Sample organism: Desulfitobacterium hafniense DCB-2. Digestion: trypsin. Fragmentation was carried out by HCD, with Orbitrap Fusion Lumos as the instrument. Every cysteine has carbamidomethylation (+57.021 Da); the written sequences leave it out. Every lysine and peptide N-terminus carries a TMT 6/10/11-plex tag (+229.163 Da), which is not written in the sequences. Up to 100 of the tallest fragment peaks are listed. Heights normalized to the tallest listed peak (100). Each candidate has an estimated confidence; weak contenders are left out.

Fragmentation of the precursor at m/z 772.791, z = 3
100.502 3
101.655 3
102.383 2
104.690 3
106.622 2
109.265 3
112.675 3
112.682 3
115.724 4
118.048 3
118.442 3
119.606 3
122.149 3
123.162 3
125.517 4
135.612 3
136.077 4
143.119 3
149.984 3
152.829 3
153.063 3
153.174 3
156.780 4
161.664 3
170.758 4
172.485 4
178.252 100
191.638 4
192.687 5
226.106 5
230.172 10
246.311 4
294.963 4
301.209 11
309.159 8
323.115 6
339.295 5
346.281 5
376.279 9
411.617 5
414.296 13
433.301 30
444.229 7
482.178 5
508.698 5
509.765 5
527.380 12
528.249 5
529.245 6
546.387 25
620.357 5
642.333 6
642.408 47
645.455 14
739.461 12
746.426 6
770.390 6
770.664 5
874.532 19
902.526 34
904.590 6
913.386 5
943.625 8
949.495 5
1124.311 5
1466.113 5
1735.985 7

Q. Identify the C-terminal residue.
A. Lysine, K.

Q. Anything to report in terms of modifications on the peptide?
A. Nope.

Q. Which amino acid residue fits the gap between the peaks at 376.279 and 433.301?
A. Taking the difference yields 57.022, in agreement with glycine (G), residue mass 57.021.

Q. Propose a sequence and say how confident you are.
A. ALIDPYPPNYGLQVIGK
Match probability: 99%

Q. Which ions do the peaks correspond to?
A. 136.077 is imm(Y), 230.172 is tag ion, 301.209 is b1, 309.159 is PPN internal, 376.279 is y1, 414.296 is b2, 433.301 is y2, 527.380 is b3, 529.245 is PPNYG internal, 546.387 is y3, 642.333 is PPNYGL internal, 642.408 is b4, 645.455 is y4, 739.461 is b5, 874.532 is a6, 902.526 is b6, 943.625 is y7

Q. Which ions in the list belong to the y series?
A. y1, y2, y3, y4 and y7.

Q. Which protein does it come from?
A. histidine kinase (Dhaf_1240, B8G182), residues 97 to 113.